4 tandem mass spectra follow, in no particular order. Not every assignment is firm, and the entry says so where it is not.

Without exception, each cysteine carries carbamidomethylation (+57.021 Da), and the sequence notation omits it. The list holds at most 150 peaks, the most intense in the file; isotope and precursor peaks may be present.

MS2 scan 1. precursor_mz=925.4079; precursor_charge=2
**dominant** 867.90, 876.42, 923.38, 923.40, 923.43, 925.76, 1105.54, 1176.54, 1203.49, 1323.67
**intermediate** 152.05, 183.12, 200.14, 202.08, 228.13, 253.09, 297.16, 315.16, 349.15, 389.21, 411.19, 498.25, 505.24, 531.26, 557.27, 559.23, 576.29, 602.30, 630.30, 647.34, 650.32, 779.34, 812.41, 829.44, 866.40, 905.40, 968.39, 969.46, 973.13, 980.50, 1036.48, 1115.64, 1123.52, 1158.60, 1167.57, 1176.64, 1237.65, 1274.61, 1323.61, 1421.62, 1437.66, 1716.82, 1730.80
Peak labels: 389.21 y3, 779.34 y6, 923.40 y8, 1036.48 y9, 1203.49 y10, 228.13 b2, 315.16 b3, 576.29 b5, 1176.54 y11-H3PO4, 1323.61 y12-H3PO4, 1437.66 y13-H3PO4, 297.16 b3-H2O, 411.19 b4-H2O, 630.30 b6-NH3, 200.14 a2, 876.42 parent-H3PO4²⁺, 349.15 int. SNF
Call: NLSNFAS(ph)LGSECTVDR [0.99]

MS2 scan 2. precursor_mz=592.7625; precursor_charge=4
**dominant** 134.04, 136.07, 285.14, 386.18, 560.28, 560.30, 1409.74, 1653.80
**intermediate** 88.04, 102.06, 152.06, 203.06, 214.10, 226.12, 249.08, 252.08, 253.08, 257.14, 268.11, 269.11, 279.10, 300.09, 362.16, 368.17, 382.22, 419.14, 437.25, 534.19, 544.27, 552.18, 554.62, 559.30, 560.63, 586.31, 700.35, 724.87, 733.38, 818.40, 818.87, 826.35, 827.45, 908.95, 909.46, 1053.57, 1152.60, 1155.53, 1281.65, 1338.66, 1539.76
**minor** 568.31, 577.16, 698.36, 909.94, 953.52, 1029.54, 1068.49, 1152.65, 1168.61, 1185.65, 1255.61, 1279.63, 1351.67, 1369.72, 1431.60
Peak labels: 249.08 y2, 552.18 y5, 285.14 b2, 386.18 b3, 586.31 b5, 700.35 b7, 1053.57 b10, 1152.60 b11, 1281.65 b12, 1338.66 b13, 1409.74 b14, 1653.80 b16, 908.95 b17²⁺, 826.35 y15-NH3²⁺, 368.17 b3-H2O, 568.31 b11-NH3²⁺, 818.40 b16-H2O²⁺, 818.87 b16-NH3²⁺, 257.14 a2, 226.12 int. PQ, 279.10 int. DY, 419.14 int. TDSD, 88.04 imm D, 102.06 imm E, 136.07 imm Y
Call: FHTLSGGKPQVEGAEDYTDSDD [0.99]

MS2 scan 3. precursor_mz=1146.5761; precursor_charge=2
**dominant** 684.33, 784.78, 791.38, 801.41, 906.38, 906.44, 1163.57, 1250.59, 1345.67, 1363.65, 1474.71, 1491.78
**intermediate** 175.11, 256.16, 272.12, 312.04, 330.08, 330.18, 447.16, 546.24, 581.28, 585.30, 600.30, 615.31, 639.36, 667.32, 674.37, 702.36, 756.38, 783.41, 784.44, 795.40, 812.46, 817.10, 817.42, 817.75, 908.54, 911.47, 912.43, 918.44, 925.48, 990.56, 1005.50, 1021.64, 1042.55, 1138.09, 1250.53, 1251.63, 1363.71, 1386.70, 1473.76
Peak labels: 906.38 y8, 1250.59 y12, 1363.65 y13, 546.24 b5, 801.41 b8, 1042.55 b10, 1386.70 b14, 1474.71 y14-NH3, 684.33 b7-H2O, 912.43 b9-NH3
Call: VETTDGVVQLSGTVDSQAQSDR [0.60]

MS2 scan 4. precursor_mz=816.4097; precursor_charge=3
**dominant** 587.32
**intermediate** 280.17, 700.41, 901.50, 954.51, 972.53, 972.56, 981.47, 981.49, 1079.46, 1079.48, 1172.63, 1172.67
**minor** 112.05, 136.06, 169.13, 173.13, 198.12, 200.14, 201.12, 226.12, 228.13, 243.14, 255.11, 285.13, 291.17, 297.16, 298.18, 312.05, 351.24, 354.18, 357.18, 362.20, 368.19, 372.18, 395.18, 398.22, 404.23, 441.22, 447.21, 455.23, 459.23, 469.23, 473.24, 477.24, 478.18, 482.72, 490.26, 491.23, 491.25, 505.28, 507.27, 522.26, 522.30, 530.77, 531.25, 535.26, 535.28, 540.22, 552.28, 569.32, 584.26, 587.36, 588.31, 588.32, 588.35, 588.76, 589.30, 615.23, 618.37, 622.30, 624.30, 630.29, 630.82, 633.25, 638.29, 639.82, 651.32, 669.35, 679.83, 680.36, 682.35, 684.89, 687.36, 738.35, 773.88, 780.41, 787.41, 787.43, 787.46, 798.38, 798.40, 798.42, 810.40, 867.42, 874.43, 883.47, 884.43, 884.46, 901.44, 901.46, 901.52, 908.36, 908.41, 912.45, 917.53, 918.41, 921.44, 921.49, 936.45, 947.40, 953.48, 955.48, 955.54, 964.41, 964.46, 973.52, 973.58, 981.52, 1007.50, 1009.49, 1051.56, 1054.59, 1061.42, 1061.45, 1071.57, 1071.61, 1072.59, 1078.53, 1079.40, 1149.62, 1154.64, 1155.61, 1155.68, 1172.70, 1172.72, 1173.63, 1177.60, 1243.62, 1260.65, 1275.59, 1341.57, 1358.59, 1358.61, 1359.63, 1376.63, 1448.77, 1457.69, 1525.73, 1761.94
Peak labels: 291.17 y3, 362.20 y4, 490.26 y5, 587.32 y6, 700.41 y7, 787.43 y8, 901.46 y9, 972.53 y10, 1071.57 y11, 1172.63 y12, 684.89 y14²⁺, 633.25 b5, 908.36 b7, 1079.46 b9, 540.22 b9²⁺, 638.29 b11²⁺, 1376.63 b12, 738.35 b13²⁺, 473.24 y5-NH3, 569.32 y6-H2O, 883.47 y9-H2O, 884.46 y9-NH3, 954.51 y10-H2O, 955.48 y10-NH3, 1154.64 y12-H2O, 1155.61 y12-NH3, 478.18 b4-H2O, 535.26 b5-H3PO4, 615.23 b5-H2O, 867.42 b8-H3PO4, 981.47 b9-H3PO4, 1061.42 b9-H2O, 491.23 b9-H3PO4²⁺, 1078.53 b10-H3PO4, 1177.60 b11-H3PO4, 589.30 b11-H3PO4²⁺, 1358.59 b12-H2O, 639.82 b12-H3PO4²⁺, 1457.69 b13-H2O, 810.40 parent-H2O³⁺, 280.17 int. PVT-H2O, 297.16 int. PQA, 298.18 int. PVT, 354.18 int. PQAG, 588.32 y6 M+1
Call: S(ph)QTVHFQGNPVTVANSIPQAGSK [0.85]; SQT(ph)VHFQGNPVTVANSIPQAGSK [0.10]
Same sequence; the site is what is uncertain.

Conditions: Taxonomy: Escherichia coli. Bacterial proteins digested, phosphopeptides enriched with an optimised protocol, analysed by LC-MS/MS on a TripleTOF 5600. The protease used was trypsin. Acquired on TripleTOF 5600.